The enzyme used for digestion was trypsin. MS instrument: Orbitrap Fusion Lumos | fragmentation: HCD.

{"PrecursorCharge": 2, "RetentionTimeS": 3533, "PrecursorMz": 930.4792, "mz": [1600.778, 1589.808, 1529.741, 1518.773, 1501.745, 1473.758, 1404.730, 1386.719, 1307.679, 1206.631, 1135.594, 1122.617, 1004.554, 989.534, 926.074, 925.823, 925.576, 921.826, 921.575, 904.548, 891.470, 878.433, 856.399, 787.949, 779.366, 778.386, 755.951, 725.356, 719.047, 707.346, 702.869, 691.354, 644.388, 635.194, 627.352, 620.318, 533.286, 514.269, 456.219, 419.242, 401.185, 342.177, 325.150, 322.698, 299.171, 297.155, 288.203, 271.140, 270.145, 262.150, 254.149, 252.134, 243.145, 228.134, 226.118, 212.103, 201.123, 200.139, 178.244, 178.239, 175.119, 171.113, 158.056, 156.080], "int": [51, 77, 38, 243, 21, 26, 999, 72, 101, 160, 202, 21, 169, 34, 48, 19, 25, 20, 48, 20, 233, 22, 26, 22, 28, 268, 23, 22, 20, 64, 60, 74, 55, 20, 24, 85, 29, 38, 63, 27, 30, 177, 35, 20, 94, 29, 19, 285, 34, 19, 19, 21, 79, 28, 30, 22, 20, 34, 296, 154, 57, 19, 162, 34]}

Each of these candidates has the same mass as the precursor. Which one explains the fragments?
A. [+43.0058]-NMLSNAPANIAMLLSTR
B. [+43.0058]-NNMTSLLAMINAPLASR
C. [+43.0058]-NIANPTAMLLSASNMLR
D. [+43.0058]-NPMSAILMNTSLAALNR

The answer is [+43.0058]-NIANPTAMLLSASNMLR, option C. Match counts for b and y ions: 2 for A, 3 for B, 22 for C and 2 for D.

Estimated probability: 90%
Fragment matches: 158.06 = b1; 175.12 = y1; 201.12 = LS internal; 212.10 = NP internal; 243.15 = a2; 252.13 = PTA-H2O internal; 270.15 = PTA internal; 271.14 = b2; 288.20 = y2; 299.17 = IAN internal; 325.15 = b3-NH3; 342.18 = b3; 401.19 = PTAM internal; 419.24 = y3; 456.22 = b4; 514.27 = PTAML internal; 533.29 = y4; 620.32 = y5; 627.35 = PTAMLL internal; 691.35 = y6; 702.87 = y13++; 707.35 = b7-H2O; 725.36 = b7; 778.39 = y7; 856.40 = b8; 891.47 = y8; 1004.55 = y9; 1135.59 = y10; 1206.63 = y11; 1307.68 = y12; 1386.72 = y13-H2O; 1404.73 = y13; 1501.75 = y14-NH3; 1518.77 = y14; 1589.81 = y15